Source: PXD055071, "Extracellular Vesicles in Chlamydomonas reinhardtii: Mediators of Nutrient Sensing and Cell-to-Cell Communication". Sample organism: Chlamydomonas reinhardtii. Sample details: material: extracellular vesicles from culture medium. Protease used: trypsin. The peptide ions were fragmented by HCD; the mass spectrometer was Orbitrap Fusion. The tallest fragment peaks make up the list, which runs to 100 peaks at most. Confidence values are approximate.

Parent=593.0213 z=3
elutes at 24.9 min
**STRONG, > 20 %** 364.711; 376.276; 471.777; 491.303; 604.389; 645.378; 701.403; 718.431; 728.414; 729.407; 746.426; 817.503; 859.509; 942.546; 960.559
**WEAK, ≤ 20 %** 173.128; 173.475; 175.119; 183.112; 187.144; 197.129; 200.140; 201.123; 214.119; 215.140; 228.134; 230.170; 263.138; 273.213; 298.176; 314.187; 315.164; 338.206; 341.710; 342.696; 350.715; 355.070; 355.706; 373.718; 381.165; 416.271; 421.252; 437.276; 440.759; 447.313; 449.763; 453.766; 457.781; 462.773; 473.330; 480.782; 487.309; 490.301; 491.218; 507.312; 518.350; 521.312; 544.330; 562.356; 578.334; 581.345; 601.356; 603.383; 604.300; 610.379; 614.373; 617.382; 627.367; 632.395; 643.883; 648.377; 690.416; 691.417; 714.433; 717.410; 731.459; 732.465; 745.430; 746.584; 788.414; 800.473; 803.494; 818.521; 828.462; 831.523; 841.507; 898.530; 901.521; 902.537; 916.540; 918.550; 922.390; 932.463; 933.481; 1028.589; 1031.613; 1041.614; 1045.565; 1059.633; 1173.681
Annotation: 376.276 (y_1 +K(+229.16)); 491.303 (y_2 +D); 604.389 (y_3 +L); 718.431 (y_4 +N); 817.503 (y_5 +V); 918.550 (y_6 +T); 416.271 (b_2 +(+229.16)-SV); 487.309 (b_3 +A); 544.330 (b_4 +G); 645.378 (b_5 +T); 746.426 (b_6 +T); 859.509 (b_7 +L); 960.559 (b_8 +T); 1059.633 (b_9 +V); 701.403 (y_4-NH3); 350.715 (y_4-H2O++); 800.473 (y_5-NH3); 901.521 (y_6-NH3); 507.312 (y_7-H2O++); 627.367 (b_5-H2O); 728.414 (b_6-H2O); 841.507 (b_7-H2O); 942.546 (b_8-H2O); 1041.614 (b_9-H2O); 617.382 (a_5); 173.128 (int TV-CO); 183.112 (int TV-H2O); 187.144 (int TL-CO); 197.129 (int TL-H2O); 200.140 (int NL-CO); 201.123 (int TV); 214.119 (int VN); 215.140 (int TL); 228.134 (int NL); 315.164 (int TVN); 230.170 (cleaved tag)
ID: (+229.16)-SVAGTTLTVNLDK(+229.16)
Est. probability: 99%
Molecular formula: C72[13C]8H139N17[15N]2O25
Explained intensity: 66%
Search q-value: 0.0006
Neutral mass: 1776.042 Da
Termini: one end was not made by the enzyme
Order taken from the database: S1-V2